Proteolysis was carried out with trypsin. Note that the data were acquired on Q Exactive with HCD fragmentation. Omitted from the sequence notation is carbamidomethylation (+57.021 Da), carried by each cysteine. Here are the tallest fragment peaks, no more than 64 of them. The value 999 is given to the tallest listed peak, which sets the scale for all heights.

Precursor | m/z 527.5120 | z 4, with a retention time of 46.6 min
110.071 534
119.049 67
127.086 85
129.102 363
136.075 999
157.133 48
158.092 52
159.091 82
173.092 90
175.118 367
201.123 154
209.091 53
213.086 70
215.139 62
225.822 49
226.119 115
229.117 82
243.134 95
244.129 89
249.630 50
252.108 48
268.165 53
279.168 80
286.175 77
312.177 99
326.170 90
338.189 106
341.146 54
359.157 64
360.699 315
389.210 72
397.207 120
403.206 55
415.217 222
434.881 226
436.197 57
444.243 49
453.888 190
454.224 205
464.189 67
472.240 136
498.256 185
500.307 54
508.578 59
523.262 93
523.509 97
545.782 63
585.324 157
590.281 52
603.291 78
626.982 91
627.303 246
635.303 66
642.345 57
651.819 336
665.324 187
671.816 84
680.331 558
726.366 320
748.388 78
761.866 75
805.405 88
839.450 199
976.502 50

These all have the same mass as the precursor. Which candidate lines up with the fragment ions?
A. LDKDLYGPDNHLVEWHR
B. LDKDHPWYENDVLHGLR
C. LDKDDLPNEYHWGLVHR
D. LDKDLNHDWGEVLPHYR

LDKDLYGPDNHLVEWHR, candidate A.

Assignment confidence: firm, 99%
Fragment matches: 175.118 (y1 +R); 312.177 (y2 +H); 498.256 (y3 +W); 249.630 (y3²⁺); 627.303 (y4 +E); 726.366 (y5 +V); 839.450 (y6 +L); 976.502 (y7 +H); 326.170 (y7³⁺); 545.782 (y8²⁺ +N); 603.291 (y9²⁺ +D); 651.819 (y10²⁺ +P); 434.881 (y10³⁺); 680.331 (y11²⁺ +G); 453.888 (y11³⁺); 761.866 (y12²⁺ +Y); 626.982 (y15³⁺ +KDL); 665.324 (y16³⁺ +D); 229.117 (b2 +LD); 472.240 (b4 +KD); 585.324 (b5 +L); 748.388 (b6 +Y); 805.405 (b7 +G); 403.206 (b7²⁺); 158.092 (y1-NH3); 671.816 (y11-NH3²⁺); 454.224 (b4-H2O); 201.123 (a2); 444.243 (a4); 523.262 (precursor-NH3⁴⁺); 213.086 (int(PD)); 244.129 (int(DK)); 252.108 (int(NH)); 359.157 (int(DKD)); 464.189 (int(PDNH)); 110.071 (Imm-H); 136.075 (Imm-Y); 159.091 (Imm-W); 523.509 (precursor-NH3⁴⁺ 13C)